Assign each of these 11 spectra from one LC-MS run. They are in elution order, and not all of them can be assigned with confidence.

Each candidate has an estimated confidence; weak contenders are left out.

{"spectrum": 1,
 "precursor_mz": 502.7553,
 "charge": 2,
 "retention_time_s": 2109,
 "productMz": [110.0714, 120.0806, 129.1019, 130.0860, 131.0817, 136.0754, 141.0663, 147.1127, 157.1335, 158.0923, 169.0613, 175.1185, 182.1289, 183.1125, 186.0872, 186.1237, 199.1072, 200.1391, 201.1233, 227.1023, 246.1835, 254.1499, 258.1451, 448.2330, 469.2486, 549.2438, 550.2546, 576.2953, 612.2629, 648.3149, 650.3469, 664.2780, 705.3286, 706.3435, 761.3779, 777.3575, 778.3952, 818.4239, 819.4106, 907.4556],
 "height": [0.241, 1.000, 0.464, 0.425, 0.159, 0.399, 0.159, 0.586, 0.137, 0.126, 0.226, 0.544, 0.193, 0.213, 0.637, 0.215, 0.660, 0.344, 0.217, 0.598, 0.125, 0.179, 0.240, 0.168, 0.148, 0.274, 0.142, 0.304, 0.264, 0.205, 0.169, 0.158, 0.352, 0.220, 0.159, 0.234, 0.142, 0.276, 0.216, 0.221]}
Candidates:
  PEQAADFVK [confident, 99%]
Monoisotopic mass: 1003.4975 Da | Explained intensity: 41% | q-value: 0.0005
Assignments:
| m/z | ion |
|---|---|
| 120.08 | imm. F |
| 129.10 | y1-H2O |
| 130.09 | y1-NH3 |
| 147.11 | y1 |
| 199.11 | a2 |
| 227.10 | b2 |
| 246.18 | y2 |
| 612.26 | b6 |
| 650.35 | y6 |
| 761.38 | y7-NH3 |
| 778.40 | y7 |
| 907.46 | y8 |

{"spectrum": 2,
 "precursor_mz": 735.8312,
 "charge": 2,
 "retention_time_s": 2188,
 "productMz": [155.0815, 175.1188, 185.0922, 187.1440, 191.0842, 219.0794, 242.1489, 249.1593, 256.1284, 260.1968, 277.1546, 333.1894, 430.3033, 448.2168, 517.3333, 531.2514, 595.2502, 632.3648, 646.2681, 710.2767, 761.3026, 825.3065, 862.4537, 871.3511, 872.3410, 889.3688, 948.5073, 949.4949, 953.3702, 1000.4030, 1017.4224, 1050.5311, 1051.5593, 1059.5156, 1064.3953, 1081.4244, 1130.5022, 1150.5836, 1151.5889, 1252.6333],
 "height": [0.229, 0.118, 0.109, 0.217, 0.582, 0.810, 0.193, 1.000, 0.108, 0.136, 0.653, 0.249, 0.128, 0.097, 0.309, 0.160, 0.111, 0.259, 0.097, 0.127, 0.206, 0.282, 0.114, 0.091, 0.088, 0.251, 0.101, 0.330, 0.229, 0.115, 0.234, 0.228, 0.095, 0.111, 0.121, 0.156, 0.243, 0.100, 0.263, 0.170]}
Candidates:
  LYLQQN[Deamidated]DM[Oxidation]DSAR [confident, 99%]
Monoisotopic mass: 1469.6457 Da | Explained intensity: 43% | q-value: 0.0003
Assignments:
| m/z | ion |
|---|---|
| 175.12 | y1 |
| 249.16 | a2 |
| 277.15 | b2 |
| 333.19 | y3 |
| 448.22 | y4 |
| 531.25 | y5-CH4SO |
| 595.25 | y5 |
| 710.28 | y6 |
| 761.30 | y7-CH4SO |
| 825.31 | y7 |
| 889.37 | y8-CH4SO |
| 953.37 | y8 |
| 1017.42 | y9-CH4SO |
| 1064.40 | y9-NH3 |
| 1081.42 | y9 |

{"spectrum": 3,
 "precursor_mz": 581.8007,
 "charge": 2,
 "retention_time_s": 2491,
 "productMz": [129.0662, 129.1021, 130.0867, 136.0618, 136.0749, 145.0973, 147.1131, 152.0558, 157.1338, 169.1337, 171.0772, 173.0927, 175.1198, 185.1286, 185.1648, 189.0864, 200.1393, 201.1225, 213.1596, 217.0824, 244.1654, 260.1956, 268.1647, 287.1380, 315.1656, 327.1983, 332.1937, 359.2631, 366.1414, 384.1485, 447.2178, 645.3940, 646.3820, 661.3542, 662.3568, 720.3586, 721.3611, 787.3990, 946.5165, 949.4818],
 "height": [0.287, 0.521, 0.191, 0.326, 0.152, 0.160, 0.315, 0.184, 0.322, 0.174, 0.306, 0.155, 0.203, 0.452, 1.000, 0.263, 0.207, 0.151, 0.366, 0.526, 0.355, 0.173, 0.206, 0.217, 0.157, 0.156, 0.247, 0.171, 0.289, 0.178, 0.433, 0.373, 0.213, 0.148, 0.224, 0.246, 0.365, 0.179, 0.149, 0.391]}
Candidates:
  TDN[Deamidated]SVTGQVLK [probable, 95%]
Monoisotopic mass: 1161.5877 Da | Explained intensity: 24%
Assignments:
| m/z | ion |
|---|---|
| 129.10 | y1-H2O |
| 130.09 | y1-NH3 |
| 147.11 | y1 |
| 189.09 | a2 |
| 217.08 | b2 |
| 260.20 | y2 |
| 359.26 | y3 |
| 645.39 | y6 |
| 946.52 | y9 |

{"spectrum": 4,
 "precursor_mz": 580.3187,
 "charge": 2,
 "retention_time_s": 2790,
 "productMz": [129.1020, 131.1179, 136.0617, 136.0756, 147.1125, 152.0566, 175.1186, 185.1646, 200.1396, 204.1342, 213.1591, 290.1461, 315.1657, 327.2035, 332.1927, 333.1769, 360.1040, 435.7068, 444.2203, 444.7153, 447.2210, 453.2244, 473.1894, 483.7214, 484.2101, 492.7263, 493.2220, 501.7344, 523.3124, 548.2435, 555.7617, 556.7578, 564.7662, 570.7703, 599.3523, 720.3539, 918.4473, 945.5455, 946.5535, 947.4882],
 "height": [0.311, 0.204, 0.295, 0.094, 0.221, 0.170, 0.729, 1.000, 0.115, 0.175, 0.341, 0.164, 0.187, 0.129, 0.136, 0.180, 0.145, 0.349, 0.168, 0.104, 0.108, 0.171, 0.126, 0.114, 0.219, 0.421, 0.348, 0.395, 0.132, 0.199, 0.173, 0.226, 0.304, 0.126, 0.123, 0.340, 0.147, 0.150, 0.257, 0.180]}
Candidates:
  IVNISSVN[Deamidated]GQK [probable, 95%]
Monoisotopic mass: 1158.6245 Da | Explained intensity: 31%
Assignments:
| m/z | ion |
|---|---|
| 129.10 | y1-H2O |
| 147.11 | y1 |
| 185.16 | a2 |
| 213.16 | b2 |
| 315.17 | y3-NH3 |
| 327.20 | b3 |
| 332.19 | y3 |
| 447.22 | y4 |
| 720.35 | y7 |
| 947.49 | y9 |

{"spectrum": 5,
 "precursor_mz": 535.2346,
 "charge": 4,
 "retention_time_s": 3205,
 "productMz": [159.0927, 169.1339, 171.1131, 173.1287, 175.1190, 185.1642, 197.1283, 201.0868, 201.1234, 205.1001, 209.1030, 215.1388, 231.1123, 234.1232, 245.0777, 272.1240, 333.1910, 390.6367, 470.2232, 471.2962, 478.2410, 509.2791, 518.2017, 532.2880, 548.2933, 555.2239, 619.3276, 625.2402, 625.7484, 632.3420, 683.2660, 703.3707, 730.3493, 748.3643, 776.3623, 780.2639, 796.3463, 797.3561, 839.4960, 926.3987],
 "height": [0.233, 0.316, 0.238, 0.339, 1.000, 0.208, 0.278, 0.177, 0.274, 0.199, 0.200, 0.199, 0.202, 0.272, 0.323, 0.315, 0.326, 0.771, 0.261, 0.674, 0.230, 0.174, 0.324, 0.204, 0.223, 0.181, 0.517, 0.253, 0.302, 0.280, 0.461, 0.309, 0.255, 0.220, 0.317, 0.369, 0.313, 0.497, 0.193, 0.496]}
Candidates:
  HAC[Carbamidomethyl]C[Carbamidomethyl]HNPTGVDLDEAQWK [probable, 90%]
Monoisotopic mass: 2136.9106 Da | Explained intensity: 28% | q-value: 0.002
Assignments:
| m/z | ion |
|---|---|
| 159.09 | imm. W |
| 209.10 | b2 |
| 272.12 | int. GVD |
| 333.19 | y2 |
| 390.64 | b6(2+) |
| 470.22 | int. PTGVD |
| 518.20 | b9(2+) |
| 532.29 | y4 |
| 625.24 | b11(2+) |
| 776.36 | y6 |
| 780.26 | b6 |

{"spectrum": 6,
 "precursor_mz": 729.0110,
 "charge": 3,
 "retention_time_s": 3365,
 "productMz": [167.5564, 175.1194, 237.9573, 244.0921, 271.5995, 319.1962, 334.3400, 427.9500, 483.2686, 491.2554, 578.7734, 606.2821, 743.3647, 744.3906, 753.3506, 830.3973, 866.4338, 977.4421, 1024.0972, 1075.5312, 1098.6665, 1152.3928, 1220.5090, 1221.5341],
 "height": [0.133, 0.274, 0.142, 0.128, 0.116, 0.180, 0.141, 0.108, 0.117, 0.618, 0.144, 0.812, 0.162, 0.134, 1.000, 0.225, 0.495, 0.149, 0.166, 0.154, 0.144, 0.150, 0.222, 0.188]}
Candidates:
  ASELRGESM[Oxidation]QDVIFN[Deamidated]GSTAR [probable, 90%]
Monoisotopic mass: 2184.0117 Da | Explained intensity: 65% | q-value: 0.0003
Assignments:
| m/z | ion |
|---|---|
| 175.12 | y1 |
| 244.09 | int. QD |
| 491.26 | y5 |
| 606.28 | y6 |
| 743.36 | b7 |
| 753.35 | y7 |
| 830.40 | b8 |
| 866.43 | y8 |
| 1220.51 | b11 |

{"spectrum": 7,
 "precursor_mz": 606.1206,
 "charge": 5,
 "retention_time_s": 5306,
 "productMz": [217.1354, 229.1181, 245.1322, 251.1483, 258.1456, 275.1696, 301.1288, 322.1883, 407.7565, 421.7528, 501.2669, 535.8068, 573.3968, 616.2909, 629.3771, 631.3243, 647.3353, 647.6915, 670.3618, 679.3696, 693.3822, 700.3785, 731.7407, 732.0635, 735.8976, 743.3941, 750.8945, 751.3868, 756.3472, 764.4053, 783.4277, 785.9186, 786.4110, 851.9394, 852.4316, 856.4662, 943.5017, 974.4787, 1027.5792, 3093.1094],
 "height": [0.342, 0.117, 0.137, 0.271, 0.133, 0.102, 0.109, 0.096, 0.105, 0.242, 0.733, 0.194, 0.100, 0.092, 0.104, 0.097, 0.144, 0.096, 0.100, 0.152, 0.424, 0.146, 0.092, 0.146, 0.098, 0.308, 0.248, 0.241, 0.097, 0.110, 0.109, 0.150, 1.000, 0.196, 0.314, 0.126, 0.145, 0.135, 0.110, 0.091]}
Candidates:
  LHAK[Carbamidomethyl]VVHIDASEQFLGHLTGVTDPEQK [unlikely, 30%]
  LHAKVVH[Carbamidomethyl]IDASEQFLGHLTGVTDPEQK [unlikely, 10%]
The peaks do not settle the modification site.
Assignments, taking the likeliest candidate:
| m/z | ion |
|---|---|
| 251.15 | b2 |
| 258.15 | y2-NH3 |
| 275.17 | y2 |
| 322.19 | b3 |
| 421.75 | b7(2+) |
| 501.27 | y4 |
| 535.81 | b9(2+) |
| 616.29 | y5 |
| 647.34 | b17(3+) |
| 670.36 | b12-H2O(2+) |
| 679.37 | b12(2+) |
| 743.39 | b13(2+) |
| 974.48 | y9 |

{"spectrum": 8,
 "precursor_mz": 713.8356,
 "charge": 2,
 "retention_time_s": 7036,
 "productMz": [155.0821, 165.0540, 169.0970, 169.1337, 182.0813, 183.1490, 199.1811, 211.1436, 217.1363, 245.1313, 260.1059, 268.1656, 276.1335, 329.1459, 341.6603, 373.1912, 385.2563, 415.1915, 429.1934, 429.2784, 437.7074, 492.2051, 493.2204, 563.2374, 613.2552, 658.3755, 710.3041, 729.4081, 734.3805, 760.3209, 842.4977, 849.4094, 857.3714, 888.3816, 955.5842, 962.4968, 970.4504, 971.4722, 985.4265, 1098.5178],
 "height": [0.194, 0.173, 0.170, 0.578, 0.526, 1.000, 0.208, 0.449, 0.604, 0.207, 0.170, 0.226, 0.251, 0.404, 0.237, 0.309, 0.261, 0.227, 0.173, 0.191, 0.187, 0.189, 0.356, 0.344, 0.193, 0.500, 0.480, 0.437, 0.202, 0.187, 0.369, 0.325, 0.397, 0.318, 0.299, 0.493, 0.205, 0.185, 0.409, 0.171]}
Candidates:
  LPPC[Carbamidomethyl]HAFFQFY [likely, 65%]
Assignments:
| m/z | ion |
|---|---|
| 182.08 | y1 |
| 183.15 | a2 |
| 211.14 | b2 |
| 329.15 | y2 |
| 492.21 | int. PPC[Carbamidomethyl]H |
| 563.24 | int. PPC[Carbamidomethyl]HA |
| 613.26 | int. PC[Carbamidomethyl]HAF |
| 710.30 | int. PPC[Carbamidomethyl]HAF |
| 760.32 | int. PC[Carbamidomethyl]HAFF |
| 970.45 | b8 |
| 1098.52 | b9 |

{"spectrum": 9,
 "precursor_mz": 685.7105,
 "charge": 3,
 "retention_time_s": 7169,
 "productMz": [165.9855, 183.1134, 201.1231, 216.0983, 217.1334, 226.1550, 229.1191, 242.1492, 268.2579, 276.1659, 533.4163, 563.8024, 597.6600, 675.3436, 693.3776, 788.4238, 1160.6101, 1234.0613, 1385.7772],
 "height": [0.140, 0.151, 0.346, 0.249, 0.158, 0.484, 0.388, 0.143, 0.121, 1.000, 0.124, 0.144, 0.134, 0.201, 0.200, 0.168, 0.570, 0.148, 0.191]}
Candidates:
  LDLSQLPKPFQINAVN[Deamidated]TR [probable, 85%]
Monoisotopic mass: 2054.1160 Da | Explained intensity: 78%
Assignments:
| m/z | ion |
|---|---|
| 201.12 | a2 |
| 216.10 | int. SQ |
| 226.16 | int. PK |
| 229.12 | b2 |
| 242.15 | int. QL |
| 276.17 | y2 |
| 675.34 | y6 |
| 693.38 | y12(2+) |
| 788.42 | y7 |
| 1160.61 | y10 |
| 1385.78 | y12 |

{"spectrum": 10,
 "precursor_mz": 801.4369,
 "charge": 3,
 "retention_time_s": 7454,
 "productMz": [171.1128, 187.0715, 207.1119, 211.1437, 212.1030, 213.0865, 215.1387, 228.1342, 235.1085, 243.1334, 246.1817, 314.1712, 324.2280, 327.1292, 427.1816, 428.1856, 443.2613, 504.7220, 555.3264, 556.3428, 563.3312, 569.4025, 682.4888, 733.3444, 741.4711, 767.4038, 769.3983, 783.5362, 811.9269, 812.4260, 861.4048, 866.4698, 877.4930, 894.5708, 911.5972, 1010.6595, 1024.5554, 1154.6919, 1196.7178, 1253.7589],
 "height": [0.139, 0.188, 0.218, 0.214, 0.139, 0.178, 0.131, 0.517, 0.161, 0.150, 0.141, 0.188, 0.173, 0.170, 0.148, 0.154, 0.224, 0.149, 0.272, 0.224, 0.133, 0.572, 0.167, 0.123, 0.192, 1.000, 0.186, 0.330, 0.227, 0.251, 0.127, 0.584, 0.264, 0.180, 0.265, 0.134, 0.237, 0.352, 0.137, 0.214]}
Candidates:
  GVAYVNDETSLVSNLVK[Carbamidomethyl]LGPAAK [possible, 40%]
Assignments:
| m/z | ion |
|---|---|
| 228.13 | b3 |
| 443.26 | y5 |
| 556.34 | y6 |
| 1154.69 | y11 |
| 1253.76 | y12 |

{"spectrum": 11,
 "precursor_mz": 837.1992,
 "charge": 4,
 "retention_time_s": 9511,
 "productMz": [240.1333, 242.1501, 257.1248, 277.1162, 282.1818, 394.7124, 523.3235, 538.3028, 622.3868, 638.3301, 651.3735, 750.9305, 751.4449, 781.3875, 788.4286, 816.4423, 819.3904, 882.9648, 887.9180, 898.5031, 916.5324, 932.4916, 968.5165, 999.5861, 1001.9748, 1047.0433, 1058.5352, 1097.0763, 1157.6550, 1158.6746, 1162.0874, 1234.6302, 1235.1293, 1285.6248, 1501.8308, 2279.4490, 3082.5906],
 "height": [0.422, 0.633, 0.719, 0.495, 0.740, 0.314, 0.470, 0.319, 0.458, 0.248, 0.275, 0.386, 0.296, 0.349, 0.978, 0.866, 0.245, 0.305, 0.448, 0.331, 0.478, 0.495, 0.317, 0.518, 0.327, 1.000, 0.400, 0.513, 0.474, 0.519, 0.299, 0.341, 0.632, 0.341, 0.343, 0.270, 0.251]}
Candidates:
  AGGAPAILQVFEVGTATMMSAK[Carbamidomethyl]GAIKPVSQVMK [unlikely, 35%]
Assignments:
| m/z | ion |
|---|---|
| 240.13 | int. APA |
| 242.15 | int. GAI |
| 257.12 | b4 |
| 282.18 | int. PAI |
| 394.71 | y7(2+) |
| 523.32 | int. PAILQ |
| 538.30 | b7 |
| 622.39 | int. PAILQV |
| 651.37 | b8 |
| 750.93 | y14(2+) |
| 788.43 | y7 |
| 816.44 | y15(2+) |
| 898.50 | y8-H2O |
| 916.53 | y8 |
| 932.49 | y17(2+) |
| 1047.04 | y20(2+) |
| 1157.66 | y11 |
| 1234.63 | y23(2+) |
| 1235.13 | y23(2+) M+1 |

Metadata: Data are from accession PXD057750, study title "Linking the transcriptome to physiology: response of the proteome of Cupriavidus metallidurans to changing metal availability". The sample originates from Cupriavidus metallidurans CH34. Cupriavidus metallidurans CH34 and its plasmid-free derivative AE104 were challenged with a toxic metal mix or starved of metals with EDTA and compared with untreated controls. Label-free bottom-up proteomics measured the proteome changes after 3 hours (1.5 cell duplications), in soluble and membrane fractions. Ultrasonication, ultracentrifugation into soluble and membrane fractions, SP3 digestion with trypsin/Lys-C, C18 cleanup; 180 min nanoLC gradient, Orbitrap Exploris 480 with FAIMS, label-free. Recorded for this sample: medium: Tris-buffered mineral salt medium with sodium gluconate. Digestion of the proteins employed trypsin. Spectra were acquired by HCD fragmentation; the instrument was Orbitrap Exploris 480.